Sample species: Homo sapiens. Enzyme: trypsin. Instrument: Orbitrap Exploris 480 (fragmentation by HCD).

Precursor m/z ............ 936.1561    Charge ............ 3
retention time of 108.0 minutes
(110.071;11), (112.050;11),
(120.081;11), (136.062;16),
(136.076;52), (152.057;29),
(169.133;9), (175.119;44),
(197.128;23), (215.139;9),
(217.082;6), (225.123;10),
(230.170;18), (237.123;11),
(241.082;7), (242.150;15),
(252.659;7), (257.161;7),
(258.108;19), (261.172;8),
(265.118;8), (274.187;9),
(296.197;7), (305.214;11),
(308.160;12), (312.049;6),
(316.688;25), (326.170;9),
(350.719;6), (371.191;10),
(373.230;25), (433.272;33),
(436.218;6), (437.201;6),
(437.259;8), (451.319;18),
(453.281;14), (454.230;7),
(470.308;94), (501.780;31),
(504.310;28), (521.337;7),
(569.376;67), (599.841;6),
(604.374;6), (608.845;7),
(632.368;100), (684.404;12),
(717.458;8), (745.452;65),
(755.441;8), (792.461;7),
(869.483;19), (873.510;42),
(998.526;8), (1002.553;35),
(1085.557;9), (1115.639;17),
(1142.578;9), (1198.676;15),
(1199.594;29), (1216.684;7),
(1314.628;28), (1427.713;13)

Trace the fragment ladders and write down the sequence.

Neutral mass 2805.446 Da (precursor m/z 936.1561, 3+).

From the C-terminus, the y series, with water plus one proton (19.018) as its origin:
y1 175.119: +156.101 = R
y2 274.187: +99.068 = V
y4 470.308: +196.121 = possibly P + V
y5 569.376: +99.068 = V
y6 684.404: +115.028 = D
y7 755.441: +71.037 = A
y8 869.483: +114.042 = N
y9 998.526: +129.043 = E
y10 1085.557: +87.031 = S
y11 1142.578: +57.021 = G
y12 1199.594: +57.016 = G
y13 1314.628: +115.034 = a mass that would fit D
y14 1427.713: +113.085 = L/I
MH+ - last y ion: 1378.74 = a gap (residues unknown)

We read the b series from the N-terminus, starting from a proton (1.007):
b1 433.272: +432.265 = Q with the terminal +304.21
b2 504.310: +71.038 = A
b3 632.368: +128.058 = Q
b4 745.452: +113.084 = L/I
b5 873.510: +128.058 = Q
b6 1002.553: +129.043 = E
b7 1115.639: +113.086 = L/I
b8 1216.684: +101.045 = T

b 1216.684 plus y 1427.713 differs from the neutral mass plus two protons by 163.06 = Y

Putting the steps together: [TMTpro]-QAQLQELTYL[115.034]GGSENADV[196.121]VR. This is not a full sequence. Read L as L or I.

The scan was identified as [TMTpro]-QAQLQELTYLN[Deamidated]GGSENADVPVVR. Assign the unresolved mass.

Gap 115.034 -> N[Deamidated] (115.027)
Gap 196.121 -> PV (196.121)
The peptide's calculated mass is 2805.447 Da.

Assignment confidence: firm
Identified fragments:
  175.119 y1
  274.187 y2
  470.308 y4
  569.376 y5
  684.404 y6
  755.441 y7
  869.483 y8
  998.526 y9
  1085.557 y10
  1142.578 y11
  1199.594 y12
  1314.628 y13
  1427.713 y14
  433.272 b1
  504.310 b2
  632.368 b3
  745.452 b4
  873.510 b5
  1002.553 b6
  1115.639 b7
  1216.684 b8
  257.161 y2-NH3
  453.281 y4-NH3
  1198.676 b8-H2O
  604.374 a3
  717.458 a4
  169.133 int. VP-CO
  197.128 int. VP
  215.139 int. LT
  217.082 int. SE
  237.123 int. TY-CO
  242.150 int. QL
  258.108 int. QE
  265.118 int. TY
  296.197 int. VPV
  371.191 int. LQE
  136.076 Y immonium
  305.214 tag ion